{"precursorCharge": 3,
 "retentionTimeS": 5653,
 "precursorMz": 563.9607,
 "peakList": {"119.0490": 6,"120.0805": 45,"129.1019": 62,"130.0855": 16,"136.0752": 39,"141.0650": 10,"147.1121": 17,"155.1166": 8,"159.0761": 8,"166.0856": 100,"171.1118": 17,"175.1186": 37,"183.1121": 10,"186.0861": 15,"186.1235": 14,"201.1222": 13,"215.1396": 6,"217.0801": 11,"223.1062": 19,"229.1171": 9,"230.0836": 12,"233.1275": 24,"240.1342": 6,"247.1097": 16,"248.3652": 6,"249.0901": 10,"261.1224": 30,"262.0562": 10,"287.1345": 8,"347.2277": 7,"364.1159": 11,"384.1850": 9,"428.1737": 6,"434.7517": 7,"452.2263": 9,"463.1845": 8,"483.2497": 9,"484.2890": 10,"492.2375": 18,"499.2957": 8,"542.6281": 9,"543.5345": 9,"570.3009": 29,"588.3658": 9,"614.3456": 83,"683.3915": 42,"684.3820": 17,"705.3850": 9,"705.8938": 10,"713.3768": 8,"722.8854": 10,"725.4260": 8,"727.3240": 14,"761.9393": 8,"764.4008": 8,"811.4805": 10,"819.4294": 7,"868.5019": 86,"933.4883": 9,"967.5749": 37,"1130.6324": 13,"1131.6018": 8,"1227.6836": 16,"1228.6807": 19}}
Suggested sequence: VM(+15.99)TDPYVGKLTFFR 0.99
Explained intensity: 55%
Bonds covered: 9 of 13
Precursor neutral mass: 1688.860 Da
Fragment ions: 868.5019 y7, 614.3456 y10^2, 120.0805 F immonium, 683.3915 y5, 136.0752 Y immonium, 175.1186 y1, 967.5749 y8, 261.1224 int(PY), 570.3009 y4, 233.1275 int(PY-CO), 1228.6807 y10+i, 247.1097 b2, 1227.6836 y10, 186.1235 int(GK), 1130.6324 y9, 217.0801 int(TD), 364.1159 int(M(+15.99)TD), 249.0901 int(M(+15.99)T), 484.2890 y8^2, 811.4805 y6, 183.1121 b2-CH4SO, 452.2263 y3-NH3, 542.6281 prec-CH4SO^3, 713.3768 y12-H2O^2, 463.1845 b4, 434.7517 y7^2, 215.1396 int(LT)

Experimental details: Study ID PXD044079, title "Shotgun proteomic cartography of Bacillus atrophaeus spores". The specimen is from Bacillus atrophaeus ATCC 9372. Conditions of this sample: strain: ATCC 9372; material: spores; extract: SDS-PAGE single band, trypsin digest. The proteins underwent trypsin digestion. MS instrument: Q Exactive HF.